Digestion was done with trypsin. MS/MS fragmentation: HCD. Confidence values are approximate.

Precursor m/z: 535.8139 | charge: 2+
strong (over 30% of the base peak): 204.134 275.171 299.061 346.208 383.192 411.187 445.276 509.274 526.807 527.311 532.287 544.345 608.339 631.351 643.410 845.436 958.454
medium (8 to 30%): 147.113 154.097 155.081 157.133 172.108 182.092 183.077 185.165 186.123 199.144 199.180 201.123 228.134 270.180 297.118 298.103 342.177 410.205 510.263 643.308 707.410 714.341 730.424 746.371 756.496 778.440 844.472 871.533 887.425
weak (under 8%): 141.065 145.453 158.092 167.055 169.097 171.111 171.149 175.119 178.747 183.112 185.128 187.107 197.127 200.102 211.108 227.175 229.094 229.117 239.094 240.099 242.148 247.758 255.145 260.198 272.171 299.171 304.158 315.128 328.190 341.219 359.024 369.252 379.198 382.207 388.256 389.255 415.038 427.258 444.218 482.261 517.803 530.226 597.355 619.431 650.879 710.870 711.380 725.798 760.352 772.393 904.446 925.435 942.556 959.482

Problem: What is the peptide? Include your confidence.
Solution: QADLVVVAAGK (prob. 99%)

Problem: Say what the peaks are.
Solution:
- 147.113: y1
- 204.134: y2
- 275.171: y3
- 346.208: y4
- 445.276: y5
- 544.345: y6
- 643.410: y7
- 756.496: y8
- 942.556: y10
- 200.102: b2
- 315.128: b3
- 186.123: y2-18
- 187.107: y2-17
- 427.258: y9-18^2
- 182.092: b2-18
- 183.077: b2-17
- 297.118: b3-18
- 298.103: b3-17
- 410.205: b4-18
- 411.187: b4-17
- 509.274: b5-18
- 608.339: b6-18
- 707.410: b7-18
- 778.440: b8-18
- 172.108: a2
- 526.807: parent-18^2
- 171.111: int. VA
- 171.149: int. VV-28
- 199.144: int. VV
- 201.123: int. DL-28
- 229.117: int. DL
- 242.148: int. VAA
- 270.180: int. VVA
- 299.171: int. VAAG
- 341.219: int. VVAA
- 527.311: parent-18^2 M+1